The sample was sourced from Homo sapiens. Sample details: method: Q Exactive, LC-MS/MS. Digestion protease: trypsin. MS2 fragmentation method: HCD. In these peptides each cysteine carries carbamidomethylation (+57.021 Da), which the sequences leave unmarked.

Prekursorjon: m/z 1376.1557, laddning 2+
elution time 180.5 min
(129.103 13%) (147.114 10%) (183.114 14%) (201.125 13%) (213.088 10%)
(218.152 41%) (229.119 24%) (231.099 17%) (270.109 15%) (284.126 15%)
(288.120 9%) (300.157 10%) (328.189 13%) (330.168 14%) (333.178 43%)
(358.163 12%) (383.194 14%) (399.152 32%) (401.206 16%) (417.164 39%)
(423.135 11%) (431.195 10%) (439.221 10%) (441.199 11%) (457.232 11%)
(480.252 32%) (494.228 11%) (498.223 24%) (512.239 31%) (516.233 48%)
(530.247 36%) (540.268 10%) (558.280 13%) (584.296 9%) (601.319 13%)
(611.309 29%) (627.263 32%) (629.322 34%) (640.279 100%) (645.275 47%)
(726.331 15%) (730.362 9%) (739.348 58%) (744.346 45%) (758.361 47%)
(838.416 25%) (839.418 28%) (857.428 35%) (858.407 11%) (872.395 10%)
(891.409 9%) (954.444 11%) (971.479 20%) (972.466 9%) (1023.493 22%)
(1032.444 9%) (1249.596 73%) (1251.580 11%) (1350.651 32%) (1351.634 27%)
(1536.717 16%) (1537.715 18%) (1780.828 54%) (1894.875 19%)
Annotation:
m/z 147.114: y1 +K
m/z 218.152: y2 +A
m/z 333.178: y3 +D
m/z 480.252: y4 +F
m/z 640.279: y5 +C
m/z 739.348: y6 +V
m/z 838.416: y7 +V
m/z 1023.493: y9 +GQ
m/z 1249.596: y11 +PE
m/z 1350.651: y12 +T
m/z 1536.717: y14 +GE
m/z 1780.828: y16 +PF
m/z 1894.875: y17 +N
m/z 229.119: b2 +ID
m/z 300.157: b3 +A
m/z 401.206: b4 +T
m/z 530.247: b5 +Q(+0.98)
m/z 629.322: b6 +V
m/z 758.361: b7 +E
m/z 857.428: b8 +V
m/z 971.479: b9 +N
m/z 129.103: y1-H2O
m/z 383.194: b4-H2O
m/z 512.239: b5-H2O
m/z 611.309: b6-H2O
m/z 839.418: b8-H2O
m/z 954.444: b9-NH3
m/z 201.125: a2
m/z 601.319: a6
m/z 730.362: a7
m/z 213.088: internal TQ(+0.98)-H2O
m/z 231.099: internal TQ(+0.98)
m/z 270.109: internal DAT-H2O
m/z 284.126: internal PEG
m/z 288.120: internal DAT
m/z 328.189: internal VEV
m/z 330.168: internal TQ(+0.98)V
m/z 358.163: internal Q(+0.98)VE
m/z 417.164: internal DATQ(+0.98)
m/z 423.135: internal CFD
m/z 431.195: internal PFGE
m/z 457.232: internal Q(+0.98)VEV
m/z 1537.715: y14 isotope
Sequences that fit: {"IDATQ(+0.98)VEVNPFGETPEGQVVCFDAK": "99%"}
Mods: deamidation on Q5
Molecular formula: C120H183N29O43S
Monoisotopic mass: 2750.2745 Da
Cleavages seen: 19 of 24
Protein match: Succinate--CoA ligase [GDP-forming] subunit beta, mitochondrial (SUCLG2, Q96I99)
Position in protein: 235-259
Taxon: Homo sapiens
Neutral mass: 2750.297 Da
Order taken from the database: I1-D2, P10-F11, G12-E13, P15-E16, G17-Q18